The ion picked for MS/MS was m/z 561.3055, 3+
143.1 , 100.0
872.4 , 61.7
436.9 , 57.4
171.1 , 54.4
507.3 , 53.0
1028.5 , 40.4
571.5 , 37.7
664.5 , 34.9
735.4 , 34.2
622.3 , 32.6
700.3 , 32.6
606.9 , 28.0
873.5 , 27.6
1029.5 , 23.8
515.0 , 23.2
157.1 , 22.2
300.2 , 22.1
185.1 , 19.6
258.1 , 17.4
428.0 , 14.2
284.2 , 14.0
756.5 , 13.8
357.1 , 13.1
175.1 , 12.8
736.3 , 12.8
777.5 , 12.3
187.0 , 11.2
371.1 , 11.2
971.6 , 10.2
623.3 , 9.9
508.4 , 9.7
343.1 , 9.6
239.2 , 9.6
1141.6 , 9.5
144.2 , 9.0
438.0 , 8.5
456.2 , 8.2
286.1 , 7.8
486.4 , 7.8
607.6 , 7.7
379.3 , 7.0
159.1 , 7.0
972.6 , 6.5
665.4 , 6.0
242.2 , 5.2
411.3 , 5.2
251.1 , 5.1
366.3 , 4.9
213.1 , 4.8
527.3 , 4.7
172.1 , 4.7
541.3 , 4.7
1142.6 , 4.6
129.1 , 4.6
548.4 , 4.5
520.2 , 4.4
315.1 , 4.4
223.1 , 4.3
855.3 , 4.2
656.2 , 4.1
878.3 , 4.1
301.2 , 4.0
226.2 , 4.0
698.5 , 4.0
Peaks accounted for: 175.1 y1 +R; 507.3 y4 +GFQ; 622.3 y5 +D; 735.4 y6 +L; 872.4 y7 +H; 436.9 y7^2; 971.6 y8 +V; 486.4 y8^2; 1028.5 y9 +G; 515.0 y9^2; 1141.6 y10 +L; 571.5 y10^2; 606.9 y11^2 +A; 664.5 y12^2 +D; 700.3 y13^2 +A; 756.5 y14^2 +L; 171.1 b2 +AV; 284.2 b3 +L; 541.3 b6 +ADA; 157.1 y1-18; 286.1 y2-17; 855.3 y7-17; 143.1 a2; 508.4 y4 isotope; 623.3 y5 isotope; 736.3 y6 isotope; 873.5 y7 isotope; 972.6 y8 isotope; 1029.5 y9 isotope; 1142.6 y10 isotope
Peptide candidates:
  AVLADALGVHLDGFQR, probability 0.99
Chemical formula: C75H120N22O22
Backbone bonds with an ion: 12 of 15
Source protein: Phosphoglycerate mutase family protein (MSMEG_4193, A0QZY4)
Protein's organism: Mycolicibacterium smegmatis

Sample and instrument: Sample origin: Mycolicibacterium smegmatis. Sample conditions: material: whole cells; medium: Middlebrook 7H9; time: mid-exponential phase (OD600 0.8); genotype: wild type. Proteins were proteolysed with trypsin. Spectrometer: Orbitrap Fusion. The fragment scans are low resolution (about ±0.5 m/z).